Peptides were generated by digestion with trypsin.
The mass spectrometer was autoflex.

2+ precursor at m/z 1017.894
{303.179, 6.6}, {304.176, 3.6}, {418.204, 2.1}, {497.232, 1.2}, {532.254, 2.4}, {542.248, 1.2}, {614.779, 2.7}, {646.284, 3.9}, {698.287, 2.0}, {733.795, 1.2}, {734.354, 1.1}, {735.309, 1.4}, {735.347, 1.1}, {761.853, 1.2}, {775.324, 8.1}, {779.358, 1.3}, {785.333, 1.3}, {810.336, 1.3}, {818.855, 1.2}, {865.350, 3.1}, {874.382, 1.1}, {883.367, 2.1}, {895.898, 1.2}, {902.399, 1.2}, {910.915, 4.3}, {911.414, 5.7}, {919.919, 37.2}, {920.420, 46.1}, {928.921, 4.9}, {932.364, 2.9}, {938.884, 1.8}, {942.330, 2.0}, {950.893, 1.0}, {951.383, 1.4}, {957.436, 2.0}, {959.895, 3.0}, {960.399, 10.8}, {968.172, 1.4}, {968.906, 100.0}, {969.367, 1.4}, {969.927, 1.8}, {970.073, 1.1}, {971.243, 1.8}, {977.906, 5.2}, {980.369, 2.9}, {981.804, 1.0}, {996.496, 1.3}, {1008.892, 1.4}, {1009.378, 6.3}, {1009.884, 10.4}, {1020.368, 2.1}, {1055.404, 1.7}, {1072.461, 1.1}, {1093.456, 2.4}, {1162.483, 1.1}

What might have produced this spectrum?
GNEAVAS(ph)RDLS(ph)ENNDQR - almost certain, 99%

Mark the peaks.
968.906 = parent-98^2+, 1009.884 = parent-17^2+ 13C, 775.324 = y6, 303.179 = y2, 1009.378 = parent-17^2+, 646.284 = y5, 865.350 = b8, 980.369 = b9, 932.364 = y15^2+, 614.779 = y10-98^2+, 1093.456 = b10, 532.254 = y4, 418.204 = y3, 883.367 = y15-98^2+, 957.436 = y8-98, 698.287 = y11-98^2+, 942.330 = y7, 1055.404 = y8, 1008.892 = parent-18^2+, 542.248 = b6, 733.795 = y12-98^2+, 818.855 = y14-98^2+, 1162.483 = b11-98, 1072.461 = y9-98

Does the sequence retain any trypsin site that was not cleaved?
Total missed: 1 (after R8).

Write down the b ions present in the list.
b6, b8, b9 and b10.

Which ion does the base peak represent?
That peak, m/z 968.906, is parent-98^2+: the whole peptide after loss of phosphoric acid.